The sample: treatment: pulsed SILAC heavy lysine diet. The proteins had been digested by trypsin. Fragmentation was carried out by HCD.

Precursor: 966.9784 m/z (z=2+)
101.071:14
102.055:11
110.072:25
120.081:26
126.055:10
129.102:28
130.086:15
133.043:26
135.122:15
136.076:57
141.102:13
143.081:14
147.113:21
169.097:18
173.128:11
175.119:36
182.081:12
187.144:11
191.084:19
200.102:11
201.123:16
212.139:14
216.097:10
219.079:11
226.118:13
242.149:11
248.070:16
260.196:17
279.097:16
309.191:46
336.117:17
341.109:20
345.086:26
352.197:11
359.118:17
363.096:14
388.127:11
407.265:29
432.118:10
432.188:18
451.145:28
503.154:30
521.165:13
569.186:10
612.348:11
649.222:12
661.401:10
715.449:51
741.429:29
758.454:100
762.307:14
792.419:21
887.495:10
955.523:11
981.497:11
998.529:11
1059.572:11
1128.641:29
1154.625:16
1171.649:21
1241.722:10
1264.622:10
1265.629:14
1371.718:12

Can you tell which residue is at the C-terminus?
K, that is, lysine.

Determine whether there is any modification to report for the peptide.
Yes, modified as follows: carbamidomethylation on C3 and citrullination on R14.

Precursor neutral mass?
1931.942 Da, i.e. (m/z − 1.00728) × 2.

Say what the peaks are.
- 147.113: y1
- 260.196: y2
- 407.265: y3
- 661.401: y5
- 758.454: y6
- 887.495: y7
- 1171.649: y10
- 363.096: b3
- 521.165: b5
- 649.222: b6
- 762.307: b7
- 129.102: y1-H2O
- 130.086: y1-NH3
- 741.429: y6-NH3
- 998.529: y8-NH3
- 1154.625: y10-NH3
- 345.086: b3-H2O
- 432.118: b4-H2O
- 503.154: b5-H2O
- 352.197: internal PPR[Deamidated]
- 612.348: internal PPR[Deamidated]FI
- 101.071: Q immonium
- 102.055: E immonium
- 120.081: F immonium
- 133.043: C(cam) immonium

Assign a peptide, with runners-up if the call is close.
DSC[Carbamidomethyl]SAQLGVQEPPR[Deamidated]FIK (confidence 90%)